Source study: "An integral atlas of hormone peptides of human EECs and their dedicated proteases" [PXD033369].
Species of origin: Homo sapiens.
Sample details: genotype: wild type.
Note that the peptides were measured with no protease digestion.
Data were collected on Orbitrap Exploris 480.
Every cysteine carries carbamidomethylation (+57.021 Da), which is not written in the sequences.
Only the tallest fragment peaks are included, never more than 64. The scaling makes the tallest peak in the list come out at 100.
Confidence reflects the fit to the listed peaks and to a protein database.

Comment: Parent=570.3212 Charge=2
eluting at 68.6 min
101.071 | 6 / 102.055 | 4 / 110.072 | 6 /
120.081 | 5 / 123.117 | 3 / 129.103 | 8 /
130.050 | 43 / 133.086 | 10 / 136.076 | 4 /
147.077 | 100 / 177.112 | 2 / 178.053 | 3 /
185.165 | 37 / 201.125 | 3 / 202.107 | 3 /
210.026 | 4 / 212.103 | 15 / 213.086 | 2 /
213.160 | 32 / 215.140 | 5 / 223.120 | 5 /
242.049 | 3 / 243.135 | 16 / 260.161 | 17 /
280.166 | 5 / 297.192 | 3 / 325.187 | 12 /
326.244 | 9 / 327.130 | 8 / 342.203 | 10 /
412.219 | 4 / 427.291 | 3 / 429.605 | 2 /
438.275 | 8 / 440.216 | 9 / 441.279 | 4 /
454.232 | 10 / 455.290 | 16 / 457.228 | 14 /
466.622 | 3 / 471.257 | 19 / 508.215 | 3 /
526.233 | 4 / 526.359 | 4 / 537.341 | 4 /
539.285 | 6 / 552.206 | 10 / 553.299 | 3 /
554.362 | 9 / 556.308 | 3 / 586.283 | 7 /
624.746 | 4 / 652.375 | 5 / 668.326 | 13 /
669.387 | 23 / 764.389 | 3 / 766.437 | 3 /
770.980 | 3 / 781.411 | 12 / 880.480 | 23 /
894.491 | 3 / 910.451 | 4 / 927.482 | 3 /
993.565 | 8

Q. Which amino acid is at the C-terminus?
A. Glutamine, i.e. Q.

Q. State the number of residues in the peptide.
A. Length: 10 residues.

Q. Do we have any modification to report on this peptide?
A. No modification to report.

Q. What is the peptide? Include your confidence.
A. LVLEVDPNIQ
Conf.: 0.99

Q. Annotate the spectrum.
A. immonium Q (101.071), immonium E (102.055), y1-17 (130.050), y1 (147.077), a2 (185.165), int PN (212.103), int DP (213.086), b2 (213.160), y2-17 (243.135), y2 (260.161), int PNI (325.187), b3 (326.244), int DPN (327.130), int VLE (342.203), a4 (427.291), int DPNI (440.216), y4-17 (454.232), b4 (455.290), int LEVD (457.228), y4 (471.257), a5 (526.359), b5 (554.362), y5 (586.283), y6-17 (668.326), b6 (669.387), b7 (766.437), b8 (880.480), y8-17 (910.451), y8 (927.482), b9 (993.565)

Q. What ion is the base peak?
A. The peak at m/z 147.077 belongs to y1, i.e. the last residue (Q), charge 1+.

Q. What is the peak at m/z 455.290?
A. Identity of m/z 455.290: b4 - the first 4 residues (LVLE), charge 1+.